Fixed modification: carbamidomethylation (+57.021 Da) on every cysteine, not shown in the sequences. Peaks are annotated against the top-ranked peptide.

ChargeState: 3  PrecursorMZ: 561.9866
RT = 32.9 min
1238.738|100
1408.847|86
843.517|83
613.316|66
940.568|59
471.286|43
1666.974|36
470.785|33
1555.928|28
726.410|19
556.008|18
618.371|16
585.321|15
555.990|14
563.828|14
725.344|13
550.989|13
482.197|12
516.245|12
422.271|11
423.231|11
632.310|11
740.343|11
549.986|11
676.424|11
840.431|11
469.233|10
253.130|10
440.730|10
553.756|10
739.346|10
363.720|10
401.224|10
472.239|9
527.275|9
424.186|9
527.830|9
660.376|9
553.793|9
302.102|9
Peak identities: 618.371: y5, 843.517: y7 +PK, 940.568: y8 +P, 470.785: y8 2+, 1238.738: y12, 1408.847: y14 +GI, 1555.928: y15 +F, 613.316: b7-H2O, 726.410: b8-H2O, 555.990: parent-H2O 3+
Best match: QFGIGGALPPKKDLSR
Probability: 90%
Close rivals: none
PTMs: none | Calculated mass: 1682.9468 Da | Share of listed intensity explained: 57% | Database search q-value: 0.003 | Precursor neutral mass: 1682.938 Da | Order not fixed by the main ion series: G3-I4, G5-L8, P10-K11, K12-R16

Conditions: Species sampled: Arabidopsis thaliana. Conditions of this sample: material: seedlings; time: 10 days; extract: anti-GFP immunoprecipitation. Digestion protease: trypsin. Measured on timsTOF Pro (CID).